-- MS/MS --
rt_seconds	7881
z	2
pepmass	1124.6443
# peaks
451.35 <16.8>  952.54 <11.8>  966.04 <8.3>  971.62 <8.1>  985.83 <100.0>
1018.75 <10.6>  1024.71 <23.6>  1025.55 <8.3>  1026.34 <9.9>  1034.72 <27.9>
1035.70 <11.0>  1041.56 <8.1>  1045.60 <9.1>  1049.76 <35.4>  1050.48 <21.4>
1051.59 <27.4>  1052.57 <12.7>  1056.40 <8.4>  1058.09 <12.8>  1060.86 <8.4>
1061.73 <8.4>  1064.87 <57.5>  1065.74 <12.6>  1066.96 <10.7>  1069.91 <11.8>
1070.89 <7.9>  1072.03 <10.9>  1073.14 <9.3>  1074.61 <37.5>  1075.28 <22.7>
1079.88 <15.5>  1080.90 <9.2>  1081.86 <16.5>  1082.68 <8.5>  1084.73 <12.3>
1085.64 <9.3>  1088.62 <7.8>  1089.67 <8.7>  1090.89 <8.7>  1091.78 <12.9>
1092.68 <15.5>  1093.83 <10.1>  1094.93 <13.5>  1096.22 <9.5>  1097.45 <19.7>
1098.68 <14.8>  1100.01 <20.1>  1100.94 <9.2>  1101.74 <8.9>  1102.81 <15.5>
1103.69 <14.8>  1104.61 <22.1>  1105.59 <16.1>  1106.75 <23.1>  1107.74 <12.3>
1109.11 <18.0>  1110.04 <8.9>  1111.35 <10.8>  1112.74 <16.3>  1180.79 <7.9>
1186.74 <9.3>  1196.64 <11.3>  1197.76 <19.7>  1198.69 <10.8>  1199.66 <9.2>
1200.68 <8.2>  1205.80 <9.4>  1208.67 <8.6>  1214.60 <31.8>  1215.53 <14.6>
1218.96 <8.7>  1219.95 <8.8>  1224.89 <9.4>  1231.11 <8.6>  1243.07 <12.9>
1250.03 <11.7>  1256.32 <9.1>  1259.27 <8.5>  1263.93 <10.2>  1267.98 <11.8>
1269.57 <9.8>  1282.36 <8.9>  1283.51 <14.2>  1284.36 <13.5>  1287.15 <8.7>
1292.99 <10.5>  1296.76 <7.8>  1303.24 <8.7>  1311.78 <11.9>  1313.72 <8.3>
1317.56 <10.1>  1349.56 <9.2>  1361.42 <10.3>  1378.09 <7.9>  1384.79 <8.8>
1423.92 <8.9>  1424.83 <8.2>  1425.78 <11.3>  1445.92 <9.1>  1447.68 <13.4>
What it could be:
#1 [+304.2071]-FLEEEVYPLLK[+304.2071]PY, high
Monoisotopic mass: 2247.2688 Da
Mass error: +2.3 ppm
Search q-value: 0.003
Protein match: Adenylosuccinate lyase (ADSL, P30566)
Position in protein: 460-472
Organism: Homo sapiens
Measured neutral mass: 2247.274 Da
Peptide ends: one end was not made by the enzyme
Peak assignments: 952.54 -> b5, 985.83 -> b11(2+), 1034.72 -> y6, 1035.70 -> y6 isotope, 1051.59 -> b6, 1052.57 -> b6 isotope, 1180.79 -> y7-NH3, 1196.64 -> b7-H2O, 1197.76 -> y7, 1198.69 -> y7 isotope, 1214.60 -> b7, 1215.53 -> b7 isotope, 1296.76 -> y8, 1311.78 -> b8, 1425.78 -> y9

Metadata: The sample was taken from Homo sapiens. Digestion enzyme: trypsin. The measurements used Orbitrap Fusion Lumos as the mass spectrometer and CID for fragmentation. Fragment m/z values are accurate only to about 0.5.